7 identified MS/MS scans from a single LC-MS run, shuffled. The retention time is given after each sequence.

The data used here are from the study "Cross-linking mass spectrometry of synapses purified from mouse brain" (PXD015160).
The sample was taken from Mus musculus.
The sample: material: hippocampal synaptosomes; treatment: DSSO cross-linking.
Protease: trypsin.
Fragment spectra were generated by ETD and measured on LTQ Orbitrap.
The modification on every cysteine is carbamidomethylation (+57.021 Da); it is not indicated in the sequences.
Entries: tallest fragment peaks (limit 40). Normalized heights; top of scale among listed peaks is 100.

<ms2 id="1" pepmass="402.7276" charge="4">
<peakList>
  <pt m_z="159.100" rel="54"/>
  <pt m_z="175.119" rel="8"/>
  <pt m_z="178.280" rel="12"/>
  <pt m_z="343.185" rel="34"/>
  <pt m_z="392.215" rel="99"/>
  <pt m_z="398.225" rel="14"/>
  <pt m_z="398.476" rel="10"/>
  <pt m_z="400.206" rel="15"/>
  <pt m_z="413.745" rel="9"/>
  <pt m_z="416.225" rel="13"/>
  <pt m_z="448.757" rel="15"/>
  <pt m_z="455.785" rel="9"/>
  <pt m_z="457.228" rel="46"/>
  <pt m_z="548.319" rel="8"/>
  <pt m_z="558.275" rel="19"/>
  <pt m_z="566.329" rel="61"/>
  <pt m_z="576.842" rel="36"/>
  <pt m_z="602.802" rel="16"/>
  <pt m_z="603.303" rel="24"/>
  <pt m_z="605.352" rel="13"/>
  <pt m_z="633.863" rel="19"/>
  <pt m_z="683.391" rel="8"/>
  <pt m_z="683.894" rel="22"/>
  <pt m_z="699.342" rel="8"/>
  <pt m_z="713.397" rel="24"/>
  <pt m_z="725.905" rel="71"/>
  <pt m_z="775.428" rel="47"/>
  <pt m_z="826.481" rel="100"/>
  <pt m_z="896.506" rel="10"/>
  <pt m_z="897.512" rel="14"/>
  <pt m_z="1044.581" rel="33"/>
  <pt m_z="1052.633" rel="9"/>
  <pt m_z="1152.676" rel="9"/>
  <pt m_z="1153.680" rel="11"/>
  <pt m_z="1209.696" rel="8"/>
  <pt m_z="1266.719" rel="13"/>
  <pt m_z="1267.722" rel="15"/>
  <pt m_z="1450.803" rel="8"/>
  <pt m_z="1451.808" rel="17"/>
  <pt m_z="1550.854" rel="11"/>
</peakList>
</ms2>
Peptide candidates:
1. EPKPPFLKPTGGSPR (high, 99%)
Identified fragments: 159.100 is z(1); 175.119 is y(1); 343.185 is z(3); 392.215 is z(8)(2+); 400.206 is z(4); 413.745 is c(7)(2+); 416.225 is y(4); 448.757 is z(9)(2+); 457.228 is z(5); 558.275 is z(6); 566.329 is c(5); 576.842 is c(10)(2+); 605.352 is c(11)(2+); 633.863 is c(12)(2+); 683.391 is z(13)(2+); 713.397 is c(6); 725.905 is c(14)(2+); 826.481 is c(7); 896.506 is z(9); 897.512 is z(9)+1; 1044.581 is z(10)+1; 1152.676 is c(10); 1153.680 is c(10) isotope; 1209.696 is c(11); 1266.719 is c(12); 1267.722 is c(12) isotope; 1450.803 is c(14)
RT: 56.1 min

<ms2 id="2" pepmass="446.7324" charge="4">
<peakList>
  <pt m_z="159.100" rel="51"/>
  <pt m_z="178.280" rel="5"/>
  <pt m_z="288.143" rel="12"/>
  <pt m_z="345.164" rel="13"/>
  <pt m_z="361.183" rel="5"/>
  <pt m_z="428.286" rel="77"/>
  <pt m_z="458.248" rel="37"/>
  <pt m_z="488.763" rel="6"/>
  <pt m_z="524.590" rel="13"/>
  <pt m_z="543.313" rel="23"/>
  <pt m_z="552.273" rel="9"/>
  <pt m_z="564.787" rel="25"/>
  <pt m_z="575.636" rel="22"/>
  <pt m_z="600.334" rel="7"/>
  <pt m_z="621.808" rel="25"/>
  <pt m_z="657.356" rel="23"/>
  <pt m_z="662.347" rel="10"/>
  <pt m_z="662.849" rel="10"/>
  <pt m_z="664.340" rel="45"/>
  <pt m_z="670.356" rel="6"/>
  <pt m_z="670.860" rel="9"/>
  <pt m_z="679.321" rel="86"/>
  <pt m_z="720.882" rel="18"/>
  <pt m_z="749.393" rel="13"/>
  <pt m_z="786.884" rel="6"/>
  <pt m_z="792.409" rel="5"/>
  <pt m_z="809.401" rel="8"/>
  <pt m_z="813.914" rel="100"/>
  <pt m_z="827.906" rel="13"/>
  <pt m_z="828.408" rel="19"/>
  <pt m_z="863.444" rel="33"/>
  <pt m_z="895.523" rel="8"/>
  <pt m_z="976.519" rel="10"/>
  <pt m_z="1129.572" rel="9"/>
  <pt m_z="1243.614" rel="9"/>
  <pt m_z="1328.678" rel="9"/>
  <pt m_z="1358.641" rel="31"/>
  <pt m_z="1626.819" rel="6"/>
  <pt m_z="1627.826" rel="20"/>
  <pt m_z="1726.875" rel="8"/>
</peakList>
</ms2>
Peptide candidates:
1. IVPTDGGRYDVHLGER (high, 99%)
Identified fragments: 159.100 is z(1); 288.143 is z(2); 345.164 is z(3); 361.183 is y(3); 428.286 is c(4); 458.248 is z(4); 488.763 is c(9)(2+); 543.313 is c(5); 552.273 is z(15)(3+); 564.787 is z(9)(2+); 600.334 is c(6); 621.808 is z(11)(2+); 657.356 is c(7); 664.340 is c(12)(2+); 679.321 is z(12)(2+); 720.882 is c(13)(2+); 749.393 is c(14)(2+); 809.401 is z(7); 813.914 is c(15)(2+); 827.906 is z(15)(2+); 828.408 is z(15)(2+) isotope; 976.519 is c(9); 1129.572 is z(9)+1; 1243.614 is z(11)+1; 1358.641 is z(12)+1; 1626.819 is c(15)
RT: 62.1 min

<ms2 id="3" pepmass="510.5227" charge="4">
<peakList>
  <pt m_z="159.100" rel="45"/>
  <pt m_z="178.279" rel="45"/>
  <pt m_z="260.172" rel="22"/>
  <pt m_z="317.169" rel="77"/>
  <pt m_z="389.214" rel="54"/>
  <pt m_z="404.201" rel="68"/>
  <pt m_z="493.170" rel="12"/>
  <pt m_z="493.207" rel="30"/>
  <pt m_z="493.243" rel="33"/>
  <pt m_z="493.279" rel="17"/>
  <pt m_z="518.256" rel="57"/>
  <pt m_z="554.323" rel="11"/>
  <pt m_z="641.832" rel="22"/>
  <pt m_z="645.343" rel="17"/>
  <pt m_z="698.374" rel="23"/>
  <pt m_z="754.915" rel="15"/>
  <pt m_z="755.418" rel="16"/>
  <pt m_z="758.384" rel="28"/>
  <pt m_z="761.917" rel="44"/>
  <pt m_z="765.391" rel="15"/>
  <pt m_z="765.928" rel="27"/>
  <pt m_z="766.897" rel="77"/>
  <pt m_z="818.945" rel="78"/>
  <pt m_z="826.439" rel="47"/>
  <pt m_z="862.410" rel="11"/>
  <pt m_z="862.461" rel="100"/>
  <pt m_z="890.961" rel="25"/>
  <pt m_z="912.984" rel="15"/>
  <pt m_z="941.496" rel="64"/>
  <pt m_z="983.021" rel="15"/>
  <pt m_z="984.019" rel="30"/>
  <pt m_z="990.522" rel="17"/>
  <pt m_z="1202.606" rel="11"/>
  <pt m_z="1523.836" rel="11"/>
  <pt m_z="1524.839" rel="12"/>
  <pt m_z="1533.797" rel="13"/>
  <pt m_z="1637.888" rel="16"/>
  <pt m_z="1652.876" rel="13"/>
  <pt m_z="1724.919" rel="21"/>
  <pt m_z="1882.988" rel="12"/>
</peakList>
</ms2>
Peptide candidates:
1. NKEELACALVHILQSTGR (high, 99%)
Identified fragments: 159.100 is z(1); 260.172 is c(2); 317.169 is z(3); 389.214 is c(3); 404.201 is z(4); 518.256 is c(4); 554.323 is z(10)(2+); 641.832 is c(11)(2+); 645.343 is z(6); 698.374 is c(12)(2+); 754.915 is c(13)(2+); 755.418 is c(13)(2+) isotope; 761.917 is z(14)(2+); 818.945 is c(14)(2+); 826.439 is z(15)(2+); 862.410 is c(7); 862.461 is c(15)(2+); 890.961 is z(16)(2+); 912.984 is c(16)(2+); 941.496 is c(17)(2+); 1523.836 is z(14)+1; 1524.839 is z(14)+1 isotope; 1652.876 is z(15)+1
RT: 139.3 min

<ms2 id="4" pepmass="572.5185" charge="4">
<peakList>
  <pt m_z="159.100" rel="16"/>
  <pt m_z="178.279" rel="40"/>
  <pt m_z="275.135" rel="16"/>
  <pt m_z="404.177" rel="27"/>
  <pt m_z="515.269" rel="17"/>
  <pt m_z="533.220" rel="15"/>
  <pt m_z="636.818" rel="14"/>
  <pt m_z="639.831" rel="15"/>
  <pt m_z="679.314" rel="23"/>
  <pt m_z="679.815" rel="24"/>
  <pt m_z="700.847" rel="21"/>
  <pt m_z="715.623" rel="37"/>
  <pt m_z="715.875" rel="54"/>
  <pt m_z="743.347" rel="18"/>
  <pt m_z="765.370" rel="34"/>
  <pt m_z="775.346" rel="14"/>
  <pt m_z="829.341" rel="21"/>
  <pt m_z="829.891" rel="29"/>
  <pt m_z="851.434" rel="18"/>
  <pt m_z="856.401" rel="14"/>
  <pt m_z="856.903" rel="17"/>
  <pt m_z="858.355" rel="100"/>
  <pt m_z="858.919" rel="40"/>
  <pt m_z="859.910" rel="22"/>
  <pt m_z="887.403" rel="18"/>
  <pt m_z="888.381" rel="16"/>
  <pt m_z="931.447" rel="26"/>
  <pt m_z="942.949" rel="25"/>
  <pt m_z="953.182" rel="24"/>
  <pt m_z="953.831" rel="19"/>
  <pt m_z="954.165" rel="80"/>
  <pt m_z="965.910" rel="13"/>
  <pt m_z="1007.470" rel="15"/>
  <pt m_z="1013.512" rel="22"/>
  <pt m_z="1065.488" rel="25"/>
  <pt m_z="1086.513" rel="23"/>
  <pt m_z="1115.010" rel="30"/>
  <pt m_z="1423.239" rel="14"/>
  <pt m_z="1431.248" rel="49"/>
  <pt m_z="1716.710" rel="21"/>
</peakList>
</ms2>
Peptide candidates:
1. EQEELERRGQQEEDDLQR (high, 99%)
Identified fragments: 159.100 is z(1); 275.135 is c(2); 404.177 is c(3); 515.269 is z(4); 533.220 is c(4); 636.818 is c(10)(2+); 679.314 is z(11)(2+); 679.815 is z(11)(2+) isotope; 700.847 is c(11)(2+); 765.370 is c(12)(2+); 775.346 is c(6); 829.891 is c(13)(2+); 887.403 is c(14)(2+); 888.381 is z(7); 931.447 is c(7); 942.949 is z(15)(2+); 1007.470 is z(16)(2+); 1065.488 is c(17)(2+)
RT: 42.5 min

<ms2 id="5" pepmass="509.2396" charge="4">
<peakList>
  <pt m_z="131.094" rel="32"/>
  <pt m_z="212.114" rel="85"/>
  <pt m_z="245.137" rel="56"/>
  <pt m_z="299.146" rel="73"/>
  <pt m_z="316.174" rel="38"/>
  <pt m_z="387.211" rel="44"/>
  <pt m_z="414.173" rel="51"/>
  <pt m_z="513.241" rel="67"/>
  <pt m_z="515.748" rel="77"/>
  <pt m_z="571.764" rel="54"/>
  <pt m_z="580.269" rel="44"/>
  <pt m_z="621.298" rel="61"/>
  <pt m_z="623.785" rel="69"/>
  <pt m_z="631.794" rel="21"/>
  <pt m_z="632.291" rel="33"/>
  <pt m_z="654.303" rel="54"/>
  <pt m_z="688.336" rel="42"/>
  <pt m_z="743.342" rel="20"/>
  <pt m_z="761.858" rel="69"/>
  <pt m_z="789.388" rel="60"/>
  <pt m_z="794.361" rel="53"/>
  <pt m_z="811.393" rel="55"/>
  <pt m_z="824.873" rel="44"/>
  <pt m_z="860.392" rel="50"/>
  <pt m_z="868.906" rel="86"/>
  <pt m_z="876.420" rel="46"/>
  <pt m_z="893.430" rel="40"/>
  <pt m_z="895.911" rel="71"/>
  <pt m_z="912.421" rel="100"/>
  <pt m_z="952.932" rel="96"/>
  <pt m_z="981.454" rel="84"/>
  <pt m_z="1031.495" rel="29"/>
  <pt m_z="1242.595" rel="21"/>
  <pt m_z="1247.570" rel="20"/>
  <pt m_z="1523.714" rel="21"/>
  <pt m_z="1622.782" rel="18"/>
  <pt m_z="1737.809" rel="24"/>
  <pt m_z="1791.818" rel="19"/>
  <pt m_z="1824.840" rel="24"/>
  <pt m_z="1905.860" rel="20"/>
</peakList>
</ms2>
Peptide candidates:
1. GHSDVYISEHVM[Oxidation]PYAANK (high, 99%)
Identified fragments: 131.094 is z(1); 212.114 is c(2); 245.137 is z(2); 299.146 is c(3); 316.174 is z(3); 387.211 is z(4); 414.173 is c(4); 513.241 is c(5); 515.748 is z(9)(2+); 571.764 is c(10)(2+); 580.269 is z(10)(2+); 621.298 is c(11)(2+); 623.785 is z(11)(2+); 654.303 is z(17)(3+); 743.342 is c(13)(2+); 761.858 is z(13)(2+); 789.388 is c(7); 794.361 is z(7); 811.393 is z(14)(2+); 824.873 is c(14)(2+); 860.392 is c(15)(2+); 868.906 is z(15)(2+); 876.420 is c(8); 893.430 is z(8); 895.911 is c(16)(2+); 912.421 is z(16)(2+); 952.932 is c(17)(2+); 1031.495 is z(9)+1; 1247.570 is z(11)+1; 1523.714 is z(13)+1; 1622.782 is z(14)+1; 1737.809 is z(15)+1; 1824.840 is z(16)+1
RT: 57.6 min

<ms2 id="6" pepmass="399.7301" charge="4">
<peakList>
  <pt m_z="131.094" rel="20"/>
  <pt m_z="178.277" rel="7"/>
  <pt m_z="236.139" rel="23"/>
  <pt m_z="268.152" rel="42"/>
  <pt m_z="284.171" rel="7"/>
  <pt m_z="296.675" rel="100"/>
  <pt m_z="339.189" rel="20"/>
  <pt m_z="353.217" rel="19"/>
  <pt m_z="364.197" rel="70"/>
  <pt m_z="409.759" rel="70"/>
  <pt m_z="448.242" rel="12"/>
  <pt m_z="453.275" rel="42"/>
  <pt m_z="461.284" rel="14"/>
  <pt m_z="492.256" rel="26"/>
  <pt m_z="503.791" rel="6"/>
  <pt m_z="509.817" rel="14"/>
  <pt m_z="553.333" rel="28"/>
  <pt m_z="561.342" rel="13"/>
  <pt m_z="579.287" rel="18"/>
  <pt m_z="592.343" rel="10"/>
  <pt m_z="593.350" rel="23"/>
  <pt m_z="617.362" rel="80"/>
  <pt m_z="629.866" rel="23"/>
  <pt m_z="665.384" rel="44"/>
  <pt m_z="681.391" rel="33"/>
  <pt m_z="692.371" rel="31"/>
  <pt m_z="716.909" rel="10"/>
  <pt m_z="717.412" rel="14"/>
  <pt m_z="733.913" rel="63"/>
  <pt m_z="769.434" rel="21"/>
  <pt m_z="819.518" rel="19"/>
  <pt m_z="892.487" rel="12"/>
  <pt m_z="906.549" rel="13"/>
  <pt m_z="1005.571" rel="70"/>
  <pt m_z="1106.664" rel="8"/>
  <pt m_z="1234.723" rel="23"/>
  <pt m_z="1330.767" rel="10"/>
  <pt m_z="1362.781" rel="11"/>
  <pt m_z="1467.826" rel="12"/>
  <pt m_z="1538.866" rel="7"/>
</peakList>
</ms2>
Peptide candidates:
1. FAQQSLSLLRPAHK (high, 99%)
Identified fragments: 131.094 is z(1); 236.139 is c(2); 268.152 is z(2); 284.171 is y(2); 296.675 is z(5)(2+); 339.189 is z(3); 353.217 is z(6)(2+); 364.197 is c(3); 409.759 is z(7)(2+); 453.275 is z(8)(2+); 492.256 is c(4); 509.817 is z(9)(2+); 553.333 is z(10)(2+); 579.287 is c(5); 592.343 is z(5); 593.350 is z(5)+1; 617.362 is z(11)(2+); 629.866 is c(11)(2+); 665.384 is c(12)(2+); 681.391 is z(12)(2+); 692.371 is c(6); 716.909 is z(13)(2+); 717.412 is z(13)(2+) isotope; 733.913 is c(13)(2+); 819.518 is z(7)+1; 892.487 is c(8); 906.549 is z(8)+1; 1005.571 is c(9); 1106.664 is z(10)+1; 1234.723 is z(11)+1; 1362.781 is z(12)+1
RT: 69.8 min

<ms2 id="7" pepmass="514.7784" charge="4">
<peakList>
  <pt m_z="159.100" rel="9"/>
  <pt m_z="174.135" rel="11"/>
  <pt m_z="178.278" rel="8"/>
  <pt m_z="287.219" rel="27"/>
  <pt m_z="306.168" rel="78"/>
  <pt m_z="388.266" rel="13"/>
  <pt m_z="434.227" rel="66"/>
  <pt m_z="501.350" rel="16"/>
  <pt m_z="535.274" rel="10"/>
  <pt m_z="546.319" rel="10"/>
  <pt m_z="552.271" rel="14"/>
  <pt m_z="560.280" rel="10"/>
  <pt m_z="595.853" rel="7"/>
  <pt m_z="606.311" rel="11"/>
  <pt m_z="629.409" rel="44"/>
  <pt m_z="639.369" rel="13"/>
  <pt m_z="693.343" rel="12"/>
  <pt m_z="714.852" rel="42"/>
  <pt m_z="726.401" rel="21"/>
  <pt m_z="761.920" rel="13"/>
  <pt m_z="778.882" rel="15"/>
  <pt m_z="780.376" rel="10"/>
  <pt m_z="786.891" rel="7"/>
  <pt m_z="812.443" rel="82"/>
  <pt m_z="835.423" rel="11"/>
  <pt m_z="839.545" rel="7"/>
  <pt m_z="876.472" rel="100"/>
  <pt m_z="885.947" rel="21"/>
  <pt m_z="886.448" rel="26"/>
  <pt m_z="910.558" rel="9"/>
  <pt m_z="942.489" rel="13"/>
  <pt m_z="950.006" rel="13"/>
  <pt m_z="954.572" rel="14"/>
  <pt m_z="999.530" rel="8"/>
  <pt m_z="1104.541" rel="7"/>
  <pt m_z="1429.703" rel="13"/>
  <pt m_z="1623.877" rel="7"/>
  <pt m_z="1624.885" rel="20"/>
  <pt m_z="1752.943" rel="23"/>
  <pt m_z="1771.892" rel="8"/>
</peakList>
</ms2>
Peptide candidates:
1. RITIQLPDHVSSSATQFR (high, 99%)
Identified fragments: 159.100 is z(1); 174.135 is c(1); 287.219 is c(2); 306.168 is z(2); 388.266 is c(3); 434.227 is z(3); 501.350 is c(4); 535.274 is z(4); 546.319 is c(9)(2+); 552.271 is z(10)(2+); 595.853 is c(10)(2+); 606.311 is z(5); 629.409 is c(5); 639.369 is c(11)(2+); 693.343 is z(6); 714.852 is z(13)(2+); 726.401 is c(13)(2+); 761.920 is c(14)(2+); 778.882 is z(14)(2+); 780.376 is z(7); 812.443 is c(15)(2+); 835.423 is z(15)(2+); 839.545 is c(7); 876.472 is c(16)(2+); 885.947 is z(16)(2+); 886.448 is z(16)(2+) isotope; 942.489 is z(17)(2+); 950.006 is c(17)(2+); 954.572 is c(8); 1104.541 is z(10)+1; 1429.703 is z(13)+1; 1623.877 is c(15); 1771.892 is z(16)+1
RT: 89.9 min